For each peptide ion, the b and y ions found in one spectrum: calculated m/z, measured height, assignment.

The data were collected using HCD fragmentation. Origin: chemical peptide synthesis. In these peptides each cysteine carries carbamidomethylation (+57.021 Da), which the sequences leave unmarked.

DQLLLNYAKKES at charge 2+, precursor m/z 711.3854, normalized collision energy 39
'106.050': 10 (y1)
'244.093': 999 (b2)
'357.177': 310 (b3)
'363.187': 100 (y3)
'470.261': 30 (b4)
'491.282': 90 (y4)
'562.320': 30 (y5)
'725.383': 20 (y6)
'839.426': 20 (y7)
'952.510': 20 (y8)
'1065.594': 10 (y9)

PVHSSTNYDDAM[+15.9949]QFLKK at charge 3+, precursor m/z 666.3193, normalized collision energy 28
'147.113': 304 (y1)
'197.128': 261 (b2)
'275.208': 261 (y2)
'334.187': 304 (b3)
'362.175': 130 (b7++)
'388.292': 130 (y3)
'405.731': 87 (y6++)
'421.219': 87 (b4)
'441.249': 304 (y7++)
'443.706': 43 (b8++)
'498.763': 217 (y8++)
'501.220': 174 (b9++)
'508.251': 87 (b5)
'535.360': 130 (y4)
'556.276': 87 (y9++)
'558.733': 174 (b10++)
'594.252': 87 (b11++)
'609.299': 87 (b6)
'637.808': 130 (y10++)
'663.419': 130 (y5)
'694.829': 87 (y11++)
'723.342': 434 (b7)
'731.799': 87 (b13++)
'745.353': 130 (y12++)
'788.869': 217 (y13++)
'810.454': 217 (y6)
'832.385': 869 (y14++)
'881.491': 174 (y7)
'886.405': 87 (b8)
'900.915': 999 (y15++)
'950.449': 43 (y16++)
'996.518': 217 (y8)
'1001.432': 87 (b9)
'1111.545': 217 (y9)
'1116.459': 130 (b10)
'1187.496': 43 (b11)

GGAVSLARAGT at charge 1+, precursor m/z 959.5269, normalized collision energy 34
'120.066': 18 (y1)
'186.087': 400 (b3)
'248.124': 36 (y3)
'285.156': 527 (b4)
'372.188': 563 (b5)
'404.225': 236 (y4)
'475.262': 218 (y5)
'485.272': 291 (b6)
'556.309': 218 (b7)
'588.346': 164 (y6)
'712.410': 999 (b8)
'774.447': 73 (y8)
'783.447': 182 (b9)
'840.469': 309 (b10)
'845.484': 36 (y9)
'902.505': 36 (y10)

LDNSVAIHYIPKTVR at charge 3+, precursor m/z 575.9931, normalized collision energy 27
'175.119': 30 (y1)
'229.118': 250 (b2)
'300.695': 80 (y5++)
'343.161': 60 (b3)
'375.235': 10 (y3)
'425.725': 10 (b8++)
'430.193': 50 (b4)
'507.298': 230 (y8++)
'563.840': 150 (y9++)
'599.359': 549 (y10++)
'600.383': 380 (y5)
'648.893': 350 (y11++)
'692.409': 350 (y12++)
'713.467': 80 (y6)
'749.430': 999 (y13++)
'806.944': 819 (y14++)
'850.442': 10 (b8)
'876.530': 140 (y7)
'1013.589': 110 (y8)
'1197.710': 10 (y10)

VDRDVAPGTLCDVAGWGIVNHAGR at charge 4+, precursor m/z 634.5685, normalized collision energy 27
'175.119': 20 (y1)
'215.103': 30 (b2)
'220.622': 20 (y4++)
'232.140': 50 (y2)
'277.643': 20 (y5++)
'303.178': 50 (y3)
'327.178': 30 (y6++)
'328.672': 20 (b6++)
'377.198': 30 (b7++)
'383.720': 30 (y7++)
'412.230': 110 (y8++)
'440.236': 70 (y4)
'456.233': 180 (b9++)
'486.231': 40 (b4)
'504.577': 150 (y14+++)
'505.270': 130 (y9++)
'512.775': 100 (b10++)
'533.781': 370 (y10++)
'542.272': 60 (y15+++)
'554.279': 180 (y5)
'569.299': 609 (y11++)
'585.299': 140 (b5)
'592.790': 30 (b11++)
'618.833': 280 (y12++)
'627.313': 400 (y18+++)
'650.304': 70 (b12++)
'650.992': 30 (y19+++)
'653.348': 250 (y6)
'656.336': 999 (b6)
'676.347': 529 (y13++)
'699.838': 50 (b13++)
'735.356': 30 (b14++)
'753.389': 20 (b7)
'756.362': 919 (y14++)
'763.867': 10 (b15++)
'766.432': 70 (y7)
'810.410': 120 (b8)
'812.904': 130 (y15++)
'823.453': 270 (y8)
'863.428': 40 (y16++)
'885.417': 20 (b17++)
'891.939': 50 (y17++)
'911.458': 350 (b9)
'940.465': 80 (y18++)
'941.959': 10 (b18++)
'1009.533': 50 (y9)
'1024.542': 160 (b10)
'1066.554': 100 (y10)
'1137.591': 60 (y11)
'1299.600': 30 (b12)

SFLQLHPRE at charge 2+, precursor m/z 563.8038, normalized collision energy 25
'148.060': 20 (y1)
'235.108': 400 (b2)
'304.162': 40 (y2)
'348.192': 240 (b3)
'390.212': 150 (y6++)
'401.214': 999 (y3)
'446.754': 759 (y7++)
'476.250': 230 (b4)
'490.277': 120 (b8++)
'520.288': 120 (y8++)
'538.273': 879 (y4)
'589.334': 220 (b5)
'651.357': 549 (y5)
'726.393': 480 (b6)
'779.416': 500 (y6)
'823.446': 10 (b7)
'892.500': 320 (y7)

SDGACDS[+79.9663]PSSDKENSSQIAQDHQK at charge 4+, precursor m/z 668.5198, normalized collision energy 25
'147.113': 20 (y1)
'203.066': 290 (b2)
'260.088': 220 (b3)
'275.171': 20 (y2)
'331.125': 110 (b4)
'363.680': 20 (y6++)
'412.230': 20 (y3)
'420.222': 20 (y7++)
'491.155': 20 (b5)
'504.918': 20 (y13+++)
'527.257': 40 (y4)
'572.271': 30 (y15+++)
'628.305': 30 (y11++)
'633.633': 230 (y17+++)
'655.316': 70 (y5)
'689.299': 130 (y18+++)
'692.826': 20 (y12++)
'726.353': 160 (y6)
'727.641': 200 (y19+++)
'780.985': 719 (y20+++)
'804.664': 180 (y21+++)
'823.671': 999 (y22+++)
'839.437': 80 (y7)
'862.013': 120 (y23+++)
'916.817': 60 (b17++)
'949.946': 70 (y17++)
'1033.445': 30 (y18++)

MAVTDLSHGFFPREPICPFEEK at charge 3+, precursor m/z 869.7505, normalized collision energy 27
'147.113': 210 (y1)
'203.085': 999 (b2)
'276.155': 271 (y2)
'302.153': 284 (b3)
'403.201': 62 (b4)
'405.198': 74 (y3)
'518.228': 123 (b5)
'631.312': 86 (b6)
'649.319': 333 (y5)
'701.345': 185 (y11++)
'774.879': 148 (y12++)
'809.350': 148 (y6)
'843.409': 74 (b15++)
'848.414': 210 (y13++)
'855.403': 136 (b8)
'876.924': 481 (y14++)
'899.951': 99 (b16++)
'945.454': 506 (y15++)
'979.966': 173 (b17++)
'988.970': 617 (y16++)
'1019.487': 123 (y8)
'1045.512': 506 (y17++)
'1059.493': 62 (b10)
'1102.027': 74 (b19++)
'1103.025': 518 (y18++)
'1153.549': 876 (y19++)
'1166.548': 123 (b20++)
'1203.083': 308 (y20++)
'1206.561': 99 (b11)
'1231.069': 74 (b21++)
'1238.602': 123 (y21++)
'1401.683': 111 (y11)

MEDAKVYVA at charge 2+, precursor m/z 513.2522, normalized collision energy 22
'189.123': 214 (y2)
'261.090': 624 (b2)
'376.117': 107 (b3)
'419.194': 161 (b7++)
'447.154': 54 (b4)
'468.728': 624 (b8++)
'575.249': 36 (b5)
'579.350': 89 (y5)
'650.387': 125 (y6)
'674.318': 107 (b6)
'765.414': 999 (y7)
'837.381': 571 (b7)
'894.457': 428 (y8)
'936.450': 339 (b8)

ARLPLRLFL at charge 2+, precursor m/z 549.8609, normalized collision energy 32
'132.102': 182 (y1)
'228.146': 363 (b2)
'279.170': 333 (y2)
'341.230': 151 (b3)
'354.237': 363 (b6++)
'379.750': 151 (y6++)
'410.779': 91 (b7++)
'436.292': 91 (y7++)
'484.314': 182 (b8++)
'548.355': 61 (y4)
'551.366': 61 (b5)
'758.492': 999 (y6)
'871.576': 757 (y7)